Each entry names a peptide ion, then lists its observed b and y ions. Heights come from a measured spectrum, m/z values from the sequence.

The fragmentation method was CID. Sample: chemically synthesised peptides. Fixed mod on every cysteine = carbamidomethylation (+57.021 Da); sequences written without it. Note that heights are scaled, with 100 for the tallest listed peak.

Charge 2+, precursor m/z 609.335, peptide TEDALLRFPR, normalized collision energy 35
175.119	1	y1
231.098	3	b2
272.172	4	y2
344.716	1	y5++
346.124	4	b3
400.219	1	b7++
401.258	3	y6++
417.162	3	b4
419.240	10	y3
436.777	100	y7++
473.753	1	b8++
494.290	48	y8++
522.280	1	b9++
530.246	2	b5
558.812	10	y9++
575.341	2	y4
643.330	1	b6
688.425	2	y5
799.431	7	b7
801.509	1	y6
872.547	1	y7
946.499	5	b8
987.573	1	y8
1043.552	2	b9
1116.616	1	y9

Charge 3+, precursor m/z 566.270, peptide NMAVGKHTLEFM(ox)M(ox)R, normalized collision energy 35
175.119	1	y1
235.099	1	y3++
246.091	16	b2
301.160	1	b6++
308.633	1	y4++
317.128	17	b3
322.154	1	y2
369.689	1	b7++
373.154	1	y5++
416.196	5	b4
420.213	5	b8++
429.696	1	y6++
469.190	3	y3
473.218	1	b5
476.755	3	b9++
480.220	4	y7++
541.277	7	b10++
548.749	17	y8++
601.313	1	b6
612.797	2	y9++
614.811	1	b11++
616.258	8	y4
641.308	32	y10++
688.328	1	b12++
690.842	42	y11++
726.360	100	y12++
738.372	1	b7
745.301	13	y5
761.846	2	b13++
791.881	2	y13++
839.419	1	b8
858.385	5	y6
952.503	1	b9
959.432	2	y7
1081.546	1	b10
1096.491	2	y8
1224.586	1	y9
1228.614	1	b11
1281.608	1	y10

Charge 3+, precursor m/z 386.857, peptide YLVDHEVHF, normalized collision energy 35
152.076	1	y2++
166.086	6	y1
277.155	16	b2
303.145	1	y2
314.658	2	b5++
334.661	8	y5++
376.223	1	b3
392.175	2	y6++
402.214	2	y3
428.714	1	b7++
441.709	100	y7++
491.250	1	b4
497.243	10	b8++
498.251	30	y8++
531.256	2	y4
628.309	1	b5
668.315	1	y5
757.352	1	b6
783.342	1	y6
856.420	1	b7

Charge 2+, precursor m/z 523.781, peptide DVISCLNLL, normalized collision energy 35
215.103	21	b2
245.186	83	y2
328.187	25	b3
359.229	30	y3
415.219	24	b4
472.313	21	y4
575.249	18	b5
632.344	16	y5
688.333	40	b6
719.376	60	y6
802.376	48	b7
832.460	22	y7
915.460	100	b8
931.528	1	y8

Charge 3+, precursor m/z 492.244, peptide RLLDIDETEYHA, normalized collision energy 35
227.114	6	y2
260.114	8	y4++
270.192	2	b2
306.197	8	b5++
310.637	24	y5++
363.711	32	b6++
375.159	29	y6++
383.277	11	b3
390.177	73	y3
428.232	66	b7++
432.672	33	y7++
478.756	78	b8++
498.303	45	b4
519.220	79	y4
543.277	100	b9++
603.270	1	y10++
611.388	54	b5
620.267	57	y5
624.809	9	b10++
693.338	60	b11++
726.414	31	b6
749.310	22	y6
855.457	18	b7
864.337	3	y7
956.505	1	b8

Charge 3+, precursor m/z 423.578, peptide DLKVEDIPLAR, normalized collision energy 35
175.119	1	y1
179.110	1	b3++
180.124	1	y3++
228.644	88	b4++
228.650	88	y4++
246.156	7	y2
285.192	1	y5++
293.166	3	b5++
350.679	2	b6++
357.213	1	b3
359.240	13	y3
407.221	42	b7++
407.227	42	y7++
455.748	3	b8++
456.282	100	b4
456.293	100	y4
512.290	2	b9++
520.809	6	y9++
547.808	1	b10++
569.377	1	y5
585.324	3	b5
684.404	1	y6
700.351	37	b6
813.435	33	b7
813.446	33	y7